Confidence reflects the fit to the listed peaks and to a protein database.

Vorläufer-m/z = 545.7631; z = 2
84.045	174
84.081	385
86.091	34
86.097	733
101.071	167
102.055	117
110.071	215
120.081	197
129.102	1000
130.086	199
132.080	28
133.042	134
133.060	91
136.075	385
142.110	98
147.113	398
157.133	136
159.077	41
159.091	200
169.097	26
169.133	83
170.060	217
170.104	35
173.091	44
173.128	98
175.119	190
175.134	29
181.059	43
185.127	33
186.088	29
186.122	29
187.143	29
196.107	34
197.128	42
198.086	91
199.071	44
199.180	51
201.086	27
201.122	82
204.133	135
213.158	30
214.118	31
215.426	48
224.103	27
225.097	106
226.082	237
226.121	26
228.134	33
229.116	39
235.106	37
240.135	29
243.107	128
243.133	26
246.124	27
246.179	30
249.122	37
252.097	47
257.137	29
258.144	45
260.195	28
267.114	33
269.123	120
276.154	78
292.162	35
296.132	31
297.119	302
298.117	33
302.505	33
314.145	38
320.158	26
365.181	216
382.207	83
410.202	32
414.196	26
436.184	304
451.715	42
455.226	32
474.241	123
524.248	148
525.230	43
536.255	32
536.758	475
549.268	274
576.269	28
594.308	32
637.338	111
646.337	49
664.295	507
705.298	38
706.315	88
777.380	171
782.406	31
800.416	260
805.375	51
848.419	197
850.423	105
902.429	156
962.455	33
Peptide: QNALDIC(+57.02)EK
P(correct): 99%
PTMs: carbamidomethylation on C7; Error: -0.7 ppm; Matched intensity: 59%; Backbone bonds with an ion: 8 of 8; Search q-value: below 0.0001; Measured neutral mass: 1089.512 Da
Assigned peaks: 147.113: y1+ | 276.154: y2+ | 436.184: y3+ | 549.268: y4+ | 664.295: y5+ | 777.380: y6+ | 848.419: y7+ | 962.455: y8+ | 243.107: b2+ | 314.145: b3+ | 129.102: y1-H2O+ | 130.086: y1-NH3+ | 258.144: y2-H2O+ | 225.097: b2-H2O+ | 226.082: b2-NH3+ | 296.132: b3-H2O+ | 297.119: b3-NH3+ | 410.202: b4-NH3+ | 524.248: b5-H2O+ | 525.230: b5-NH3+ | 101.071: a1+ | 536.758: precursor-H2O++ | 157.133: internal AL-CO | 185.127: internal AL | 186.088: internal NA | 201.122: internal LD-CO | 229.116: internal LD | 414.196: internal NALD | 84.045: imm. E-H2O | 84.081: imm. K-NH3 | 86.097: imm. L/I | 102.055: imm. E | 133.042: imm. C(cam)

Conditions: Sample organism: Nasonia vitripennis. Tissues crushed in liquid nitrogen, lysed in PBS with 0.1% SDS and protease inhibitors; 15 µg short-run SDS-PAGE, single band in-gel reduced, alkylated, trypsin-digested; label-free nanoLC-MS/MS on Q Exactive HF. Digestion: trypsin. Acquired on Q Exactive HF.